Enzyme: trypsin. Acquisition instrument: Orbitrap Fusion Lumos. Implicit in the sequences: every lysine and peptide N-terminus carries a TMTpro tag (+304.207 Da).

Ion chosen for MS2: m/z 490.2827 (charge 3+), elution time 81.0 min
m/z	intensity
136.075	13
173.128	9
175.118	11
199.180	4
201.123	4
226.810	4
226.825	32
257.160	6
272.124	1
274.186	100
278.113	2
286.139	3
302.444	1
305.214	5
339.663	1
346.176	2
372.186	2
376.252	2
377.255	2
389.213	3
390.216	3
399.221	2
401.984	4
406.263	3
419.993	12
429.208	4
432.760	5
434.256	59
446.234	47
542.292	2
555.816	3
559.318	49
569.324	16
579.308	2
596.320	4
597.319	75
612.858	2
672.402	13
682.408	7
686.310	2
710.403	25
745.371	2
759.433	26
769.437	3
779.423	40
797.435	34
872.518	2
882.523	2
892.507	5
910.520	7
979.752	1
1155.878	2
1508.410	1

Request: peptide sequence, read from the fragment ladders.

A precursor at m/z 490.2827 with charge 3+ means a neutral mass of 1467.826 Da.

y series (read from the C-terminus; start 19.018, water plus a proton):
y1 175.118: +156.100 = R
y2 274.186: +99.068 = V
y3 389.213: +115.027 = D
y4 446.234: +57.021 = G
y5 559.318: +113.084 = L/I
y6 672.402: +113.084 = L/I
y7 759.433: +87.031 = S
y8 872.518: +113.085 = L/I
MH+ minus the last y ion: 596.32 = a gap consistent with E + Y, after taking off the terminal +304.21

b fragments, read from the N-terminus, starting with one proton (1.007):
b1 434.256: +433.249 = E with the terminal +304.21
b2 597.319: +163.063 = Y
b3 710.403: +113.084 = L/I
b4 797.435: +87.032 = S
b5 910.520: +113.085 = L/I

We match the spectrum to EYLSLIGDVR, calculated mass 1467.826 Da. The mass differences alone cannot distinguish L from I.

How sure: 99%
Ion assignments: 175.118 = y1 +R | 274.186 = y2 +V | 389.213 = y3 +D | 446.234 = y4 +G | 559.318 = y5 +I | 672.402 = y6 +L | 759.433 = y7 +S | 872.518 = y8 +L | 434.256 = b1 +E | 597.319 = b2 +Y | 710.403 = b3 +L | 797.435 = b4 +S | 910.520 = b5 +L | 257.160 = y2-17 | 372.186 = y3-17 | 429.208 = y4-17 | 542.292 = y5-17 | 579.308 = b2-18 | 779.423 = b4-18 | 892.507 = b5-18 | 406.263 = a1 | 569.324 = a2 | 682.408 = a3 | 769.437 = a4 | 882.523 = a5 | 173.128 = internal LS-28 | 201.123 = internal LS | 272.124 = internal GDV | 286.139 = internal IGD | 399.221 = internal LIGD | 136.075 = imm(Y) | 305.214 = whole tag